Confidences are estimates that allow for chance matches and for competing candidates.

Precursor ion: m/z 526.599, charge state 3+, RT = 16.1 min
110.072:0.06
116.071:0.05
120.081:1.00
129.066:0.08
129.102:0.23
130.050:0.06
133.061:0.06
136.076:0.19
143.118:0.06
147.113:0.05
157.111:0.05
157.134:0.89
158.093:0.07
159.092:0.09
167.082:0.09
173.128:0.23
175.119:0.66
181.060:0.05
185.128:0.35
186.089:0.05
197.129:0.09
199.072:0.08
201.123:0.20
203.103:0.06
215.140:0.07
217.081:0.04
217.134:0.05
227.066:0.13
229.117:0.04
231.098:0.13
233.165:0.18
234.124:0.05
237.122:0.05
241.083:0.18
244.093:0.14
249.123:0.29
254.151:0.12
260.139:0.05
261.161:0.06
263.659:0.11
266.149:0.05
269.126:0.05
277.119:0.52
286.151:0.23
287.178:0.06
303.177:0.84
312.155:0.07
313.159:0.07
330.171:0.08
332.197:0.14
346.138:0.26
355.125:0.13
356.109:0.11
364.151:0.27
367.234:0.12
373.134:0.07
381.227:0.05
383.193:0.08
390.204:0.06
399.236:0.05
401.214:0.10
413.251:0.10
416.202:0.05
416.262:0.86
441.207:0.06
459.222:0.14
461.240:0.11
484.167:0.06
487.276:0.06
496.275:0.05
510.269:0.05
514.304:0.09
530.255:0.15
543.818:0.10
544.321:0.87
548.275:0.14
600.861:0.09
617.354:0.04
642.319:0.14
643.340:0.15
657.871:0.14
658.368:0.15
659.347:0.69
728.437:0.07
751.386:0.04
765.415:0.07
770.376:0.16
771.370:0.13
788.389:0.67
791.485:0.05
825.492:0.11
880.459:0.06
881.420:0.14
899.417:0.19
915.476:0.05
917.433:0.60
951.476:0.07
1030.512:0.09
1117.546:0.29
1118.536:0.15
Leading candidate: ALFESIEEDQIQR
How sure: confident, 99%
Modified residues: none
Formula: C68H108N18O25
Theoretical neutral mass: 1576.7733 Da
Intensity explained: 70%
Backbone bonds with an ion: 11 of 12
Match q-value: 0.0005
Precursor neutral mass: 1576.775 Da
Order not shown by the fragments: A1-L2
Fragment ions: 120.081: imm F, 157.134: a2, 158.093: y1-NH3, 173.128: int SI-CO, 175.119: y1, 185.128: b2, 199.072: int ES-H2O, 201.123: int SI, 217.081: int ES, 233.165: int LF-CO, 244.093: int DQ, 249.123: int FE-CO, 261.161: int LF, 277.119: int FE, 286.151: y2-NH3, 303.177: y2, 332.197: b3, 346.138: int FES-H2O, 355.125: int EDQ-H2O, 364.151: int FES, 373.134: int EDQ, 390.204: int LFE, 399.236: y3-NH3, 416.202: y10³⁺, 416.262: y3, 459.222: y7²⁺, 461.240: b4, 544.321: y4, 548.275: b5, 642.319: y5-NH3, 643.340: b6-H2O, 659.347: y5, 770.376: y6-H2O, 771.370: y6-NH3, 788.389: y6, 899.417: y7-H2O, 917.433: y7, 1030.512: y8, 1117.546: y9

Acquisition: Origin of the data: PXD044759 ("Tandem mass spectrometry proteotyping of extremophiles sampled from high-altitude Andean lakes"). Environmental isolates cultivated from high-altitude Andean lakes were identified by tandem mass spectrometry proteotyping and compared with 16S rRNA gene sequencing. This dataset holds the shotgun proteome of isolate SS13, a potential new genus related to Chromatiaceae/Alteromonadaceae, searched against a Rheinheimera pan-proteome and its own genome-derived database. Sample details: organism: unclassified Chromatiaceae bacterium; strain: isolate SS13; material: cells. Protein digestion was performed with trypsin. What were the spectra measured on? Q Exactive HF.